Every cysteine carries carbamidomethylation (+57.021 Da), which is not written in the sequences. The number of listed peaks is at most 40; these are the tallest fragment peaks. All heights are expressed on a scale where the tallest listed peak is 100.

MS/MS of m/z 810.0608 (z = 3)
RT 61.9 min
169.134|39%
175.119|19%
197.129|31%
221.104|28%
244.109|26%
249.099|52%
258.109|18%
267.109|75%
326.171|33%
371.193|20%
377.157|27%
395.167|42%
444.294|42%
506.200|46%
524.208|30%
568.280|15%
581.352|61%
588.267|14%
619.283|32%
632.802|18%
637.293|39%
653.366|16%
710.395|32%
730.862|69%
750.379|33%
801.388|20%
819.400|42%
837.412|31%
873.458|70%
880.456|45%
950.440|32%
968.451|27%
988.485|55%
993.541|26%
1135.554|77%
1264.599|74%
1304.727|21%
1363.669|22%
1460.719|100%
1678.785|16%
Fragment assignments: 175.119 y1 | 444.294 y4 | 581.352 y5 | 710.395 y6 | 873.458 y7 | 988.485 y8 | 1135.554 y9 | 568.280 y9++ | 1264.599 y10 | 632.802 y10++ | 1363.669 y11 | 1460.719 y12 | 730.862 y12++ | 1678.785 y14 | 267.109 b2 | 395.167 b3 | 524.208 b4 | 637.293 b5 | 750.379 b6 | 837.412 b7 | 968.451 b8 | 249.099 b2-H2O | 377.157 b3-H2O | 506.200 b4-H2O | 619.283 b5-H2O | 819.400 b7-H2O | 950.440 b8-H2O | 169.134 int PV-CO | 197.129 int PV | 258.109 int QE | 326.171 int PVE | 371.193 int QEL | 588.267 int PVEFD
Proposed sequence: EHQELLSMPVEFDYEHGLVR
Confidence in the match: very strong
Alternatives: none found
Mods: none
Theoretical neutral mass: 2427.1529 Da
Precursor mass error: +3.2 ppm
Observed mass: 2427.161 Da
Residues whose order the peaks leave open: E1-H2, G17-V19

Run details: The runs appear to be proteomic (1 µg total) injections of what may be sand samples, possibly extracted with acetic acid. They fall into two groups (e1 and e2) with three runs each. The protease used was trypsin. Frag. method: HCD.